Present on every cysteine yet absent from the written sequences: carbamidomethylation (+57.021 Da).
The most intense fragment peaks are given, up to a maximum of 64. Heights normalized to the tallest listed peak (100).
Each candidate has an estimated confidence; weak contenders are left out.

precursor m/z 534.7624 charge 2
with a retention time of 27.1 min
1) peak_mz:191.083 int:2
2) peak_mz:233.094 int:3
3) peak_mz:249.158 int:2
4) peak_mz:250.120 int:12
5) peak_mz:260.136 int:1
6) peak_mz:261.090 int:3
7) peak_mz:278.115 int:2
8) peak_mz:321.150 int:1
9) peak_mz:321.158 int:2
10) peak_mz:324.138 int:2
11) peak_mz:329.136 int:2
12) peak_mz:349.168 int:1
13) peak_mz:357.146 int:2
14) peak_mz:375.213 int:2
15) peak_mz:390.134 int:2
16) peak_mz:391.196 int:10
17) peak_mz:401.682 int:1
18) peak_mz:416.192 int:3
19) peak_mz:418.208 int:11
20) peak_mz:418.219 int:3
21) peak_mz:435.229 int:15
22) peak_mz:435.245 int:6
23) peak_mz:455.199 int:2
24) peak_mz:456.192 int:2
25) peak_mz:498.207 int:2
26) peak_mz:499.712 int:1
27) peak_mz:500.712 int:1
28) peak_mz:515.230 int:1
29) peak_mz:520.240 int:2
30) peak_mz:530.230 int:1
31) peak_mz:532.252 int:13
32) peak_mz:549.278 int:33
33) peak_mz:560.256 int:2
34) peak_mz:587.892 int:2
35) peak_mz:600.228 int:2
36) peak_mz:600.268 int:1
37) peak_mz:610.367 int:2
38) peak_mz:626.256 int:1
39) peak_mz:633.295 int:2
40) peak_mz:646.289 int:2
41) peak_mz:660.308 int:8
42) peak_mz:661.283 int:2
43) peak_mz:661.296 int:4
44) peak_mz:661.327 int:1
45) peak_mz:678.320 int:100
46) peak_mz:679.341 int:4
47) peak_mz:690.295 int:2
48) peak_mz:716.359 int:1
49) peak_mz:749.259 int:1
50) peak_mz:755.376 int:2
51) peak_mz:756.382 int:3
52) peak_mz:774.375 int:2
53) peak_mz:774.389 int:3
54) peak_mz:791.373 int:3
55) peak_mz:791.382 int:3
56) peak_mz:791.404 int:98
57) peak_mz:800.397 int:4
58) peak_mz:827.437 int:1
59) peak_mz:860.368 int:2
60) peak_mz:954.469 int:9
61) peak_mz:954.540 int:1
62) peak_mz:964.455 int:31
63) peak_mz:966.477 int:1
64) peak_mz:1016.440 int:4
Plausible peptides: {"NYIENPYR": "99%"}
Molecular formula: C48H69N13O15 | Monoisotopic mass: 1067.5036 Da | Precursor error: +6.2 ppm | Matched intensity: 68% | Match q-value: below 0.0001 | Order not shown by the fragments: N5-R8
Labelled peaks:
549.28,y4
678.32,y5
791.40,y6
954.47,y7
278.12,b2
391.20,b3
520.24,b4
321.16,y2-NH3
418.21,y3-NH3
532.25,y4-NH3
660.31,y5-H2O
661.30,y5-NH3
774.38,y6-NH3
261.09,b2-NH3
250.12,a2

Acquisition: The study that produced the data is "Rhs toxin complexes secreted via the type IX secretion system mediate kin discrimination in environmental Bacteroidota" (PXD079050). Taxon: Chryseobacterium nematophagum. Protease for the digest: trypsin. The instrument was timsTOF HT.